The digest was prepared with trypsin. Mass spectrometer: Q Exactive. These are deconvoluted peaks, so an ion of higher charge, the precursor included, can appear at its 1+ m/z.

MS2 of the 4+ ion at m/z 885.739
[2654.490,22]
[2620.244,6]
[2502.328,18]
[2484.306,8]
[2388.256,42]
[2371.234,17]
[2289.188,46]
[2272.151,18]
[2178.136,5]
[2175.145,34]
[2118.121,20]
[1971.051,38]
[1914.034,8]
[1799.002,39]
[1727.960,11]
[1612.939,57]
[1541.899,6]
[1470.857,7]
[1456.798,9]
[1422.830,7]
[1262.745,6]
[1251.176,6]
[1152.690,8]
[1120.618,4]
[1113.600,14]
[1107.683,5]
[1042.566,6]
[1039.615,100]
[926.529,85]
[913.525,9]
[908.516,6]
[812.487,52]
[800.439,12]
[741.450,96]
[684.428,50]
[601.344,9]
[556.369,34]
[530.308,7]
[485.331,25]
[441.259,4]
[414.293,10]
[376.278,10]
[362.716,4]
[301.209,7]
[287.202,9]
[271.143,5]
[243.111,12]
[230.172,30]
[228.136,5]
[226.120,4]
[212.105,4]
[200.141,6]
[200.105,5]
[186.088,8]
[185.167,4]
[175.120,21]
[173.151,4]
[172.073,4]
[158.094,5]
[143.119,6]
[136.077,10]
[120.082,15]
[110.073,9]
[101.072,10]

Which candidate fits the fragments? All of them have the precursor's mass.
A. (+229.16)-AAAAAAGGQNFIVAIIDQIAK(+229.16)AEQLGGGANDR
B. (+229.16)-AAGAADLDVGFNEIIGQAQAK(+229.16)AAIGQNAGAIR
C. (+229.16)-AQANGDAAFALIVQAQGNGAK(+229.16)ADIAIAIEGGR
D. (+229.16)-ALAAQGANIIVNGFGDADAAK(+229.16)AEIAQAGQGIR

D
b and y ions matched: 3 for A, 3 for B, 2 for C and 30 for D.

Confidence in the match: 0.99
Peak identities:
  1039.615 b9
  741.450 b6
  926.529 b8
  1612.939 y14
  812.487 b7
  684.428 b5
  2289.188 y21
  2388.256 y22
  1799.002 y16
  1971.051 y18
  556.369 b4
  2175.145 y20
  230.172 cleaved tag
  485.331 b3
  175.120 y1
  2118.121 y19
  2272.151 y21-NH3
  2371.234 y22-NH3
  120.082 Imm-F
  1113.600 y11
  800.439 y8
  243.111 GAN internal
  1727.960 y15
  414.293 b2
  101.072 Imm-Q
  913.525 y9
  601.344 y6
  186.088 QG internal
  1152.690 b10
  2484.306 y23-NH3
  1914.034 y17
  1470.857 y12
  530.308 y5
  1422.830 b13
  301.209 b1
  200.141 NI-CO internal
  908.516 b8-H2O
  1251.176 y23++
  1042.566 y10
  1541.899 y13
  158.094 y1-NH3
  271.143 AAQ internal
  200.105 AQ internal
  228.136 NI internal
  172.073 NG internal